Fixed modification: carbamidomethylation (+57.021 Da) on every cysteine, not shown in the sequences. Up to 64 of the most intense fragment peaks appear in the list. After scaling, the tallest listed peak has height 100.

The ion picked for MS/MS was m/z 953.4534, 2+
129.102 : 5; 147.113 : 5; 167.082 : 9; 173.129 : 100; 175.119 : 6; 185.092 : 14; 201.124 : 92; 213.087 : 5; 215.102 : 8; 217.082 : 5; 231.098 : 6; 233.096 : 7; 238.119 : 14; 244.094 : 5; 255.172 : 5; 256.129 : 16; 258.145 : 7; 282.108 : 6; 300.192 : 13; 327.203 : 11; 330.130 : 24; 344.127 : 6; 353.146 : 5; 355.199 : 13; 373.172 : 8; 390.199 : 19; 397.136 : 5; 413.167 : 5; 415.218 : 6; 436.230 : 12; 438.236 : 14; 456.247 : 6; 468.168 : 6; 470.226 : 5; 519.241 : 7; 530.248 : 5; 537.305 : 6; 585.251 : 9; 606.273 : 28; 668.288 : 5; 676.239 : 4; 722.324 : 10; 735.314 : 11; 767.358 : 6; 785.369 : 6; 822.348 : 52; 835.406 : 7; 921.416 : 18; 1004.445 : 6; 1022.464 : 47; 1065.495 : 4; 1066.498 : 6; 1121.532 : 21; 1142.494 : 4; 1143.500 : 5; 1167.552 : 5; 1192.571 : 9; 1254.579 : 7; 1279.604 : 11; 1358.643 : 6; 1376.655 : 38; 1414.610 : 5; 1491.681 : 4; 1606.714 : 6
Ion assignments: y1 at 147.113, y3 at 390.199, y4 at 519.241, y5 at 606.273, y6 at 735.314, y7 at 822.348, y8 at 921.416, y9 at 1022.464, y10 at 1121.532, y11 at 1192.571, y12 at 1279.604, y13 at 1376.655, y14 at 1491.681, y15 at 1606.714, b2 at 201.124, b3 at 300.192, b4 at 415.218, b5 at 530.248, b8 at 785.369, y1-H2O at 129.102, y2-H2O at 258.145, y3-NH3 at 373.172, y9-H2O at 1004.445, y13-H2O at 1358.643, b8-H2O at 767.358, a2 at 173.129, int(PS-H2O) at 167.082, int(PS) at 185.092, int(DP) at 213.087, int(VD) at 215.102, int(SE) at 217.082, int(PSA-H2O) at 238.119, int(EN) at 244.094, int(PSA) at 256.129, int(VDD) at 330.130, int(PSAV) at 355.199, int(PSAVT) at 456.247
Assignment: SLVDDPSAVTVSESENEK
Posterior probability: 99%
Other contenders: none in contention
Calculated monoisotopic mass: 1904.8851 Da | Error: +3.8 ppm | Observed mass: 1904.892 Da | Order not shown by the fragments: S1-L2, N16-E17

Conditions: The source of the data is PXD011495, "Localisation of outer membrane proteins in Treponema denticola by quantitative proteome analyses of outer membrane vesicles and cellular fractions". Organism of origin: Treponema denticola ATCC 35405. Recorded for this sample: strain: ATCC 35405. Proteolysis: trypsin. Acquired on Q Exactive with HCD.